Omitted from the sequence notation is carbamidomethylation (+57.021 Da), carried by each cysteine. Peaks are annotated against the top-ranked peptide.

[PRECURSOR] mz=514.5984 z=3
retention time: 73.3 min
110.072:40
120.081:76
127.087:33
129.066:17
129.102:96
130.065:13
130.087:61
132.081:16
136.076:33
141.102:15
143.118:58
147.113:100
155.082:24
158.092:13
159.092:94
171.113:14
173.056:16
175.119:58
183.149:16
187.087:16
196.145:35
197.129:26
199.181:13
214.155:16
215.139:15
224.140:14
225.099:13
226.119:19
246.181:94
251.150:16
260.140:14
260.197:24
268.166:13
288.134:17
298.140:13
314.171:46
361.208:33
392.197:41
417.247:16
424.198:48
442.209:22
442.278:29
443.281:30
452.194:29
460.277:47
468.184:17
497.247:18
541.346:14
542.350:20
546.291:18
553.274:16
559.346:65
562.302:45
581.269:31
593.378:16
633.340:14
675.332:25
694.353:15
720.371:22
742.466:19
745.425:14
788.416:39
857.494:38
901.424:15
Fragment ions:
- y_1, 147.113
- y_4, 392.197
- y_6, 562.302
- y_7, 633.340
- y_8, 720.371
- b_2, 173.056
- b_5, 468.184
- b_6, 581.269
- b_7, 694.353
- y_1-H2O, 129.102
- y_1-NH3, 130.087
- a_6, 553.274
- imm. H, 110.072
Likeliest peptide: DGASHLIQSAGLGGMK [high]
PTMs: none; Molecular formula: C64H108N20O22S; Calculated monoisotopic mass: 1540.7668 Da; Error: +4.3 ppm; Matched intensity: 26%; Backbone bonds with an ion: 9 of 15; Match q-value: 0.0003; Protein match: Solute carrier family 12 member 7 (Slc12a7, Q9WVL3); Observed mass: 1540.773 Da

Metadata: The sample analysed here came from Mus musculus. Sample details: strain: C57BL/6J; material: isolated lung alveolar type 2 cells; genotype: Sftpc I73T knock-in (I73T/CreERT). Digestion protease: trypsin. Run on Q Exactive HF, fragmented with HCD.